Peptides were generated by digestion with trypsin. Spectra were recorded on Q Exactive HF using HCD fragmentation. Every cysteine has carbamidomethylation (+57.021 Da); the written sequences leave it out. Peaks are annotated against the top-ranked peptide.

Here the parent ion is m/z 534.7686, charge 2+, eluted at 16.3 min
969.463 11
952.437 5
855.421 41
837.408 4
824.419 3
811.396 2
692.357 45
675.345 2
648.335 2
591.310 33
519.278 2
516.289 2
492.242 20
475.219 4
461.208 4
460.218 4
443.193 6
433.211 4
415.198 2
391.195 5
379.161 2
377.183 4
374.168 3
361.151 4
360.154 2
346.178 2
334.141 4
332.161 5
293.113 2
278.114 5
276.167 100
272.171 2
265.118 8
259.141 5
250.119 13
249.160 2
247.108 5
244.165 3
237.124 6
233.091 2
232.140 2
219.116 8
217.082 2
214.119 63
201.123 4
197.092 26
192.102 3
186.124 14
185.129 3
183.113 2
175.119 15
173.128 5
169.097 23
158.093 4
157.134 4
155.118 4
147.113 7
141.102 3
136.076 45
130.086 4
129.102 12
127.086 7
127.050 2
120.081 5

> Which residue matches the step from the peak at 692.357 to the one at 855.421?
Gap of 163.064 observed, consistent with residue mass 163.063 for tyrosine (Y).

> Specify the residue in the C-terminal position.
That is arginine (R).

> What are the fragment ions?
136.076 → Y immonium
158.093 → y_1-NH3
173.128 → TV-CO internal
175.119 → y_1
183.113 → TV-H2O internal
186.124 → a_2
197.092 → b_2-NH3
201.123 → TV internal
214.119 → b_2
217.082 → TD internal
237.124 → YT-CO internal
247.108 → YT-H2O internal
250.119 → NY-CO internal
259.141 → y_2-NH3
265.118 → YT internal
276.167 → y_2
278.114 → NY internal
360.154 → b_3-NH3
361.151 → NYT-H2O internal
374.168 → y_3-NH3
377.183 → b_3
379.161 → NYT internal
391.195 → y_3
460.218 → b_4-H2O
475.219 → y_4-NH3
492.242 → y_4
591.310 → y_5
692.357 → y_6
837.408 → y_7-H2O
855.421 → y_7
952.437 → y_8-NH3
969.463 → y_8

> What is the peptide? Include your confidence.
* VNYTVTDTR [0.99]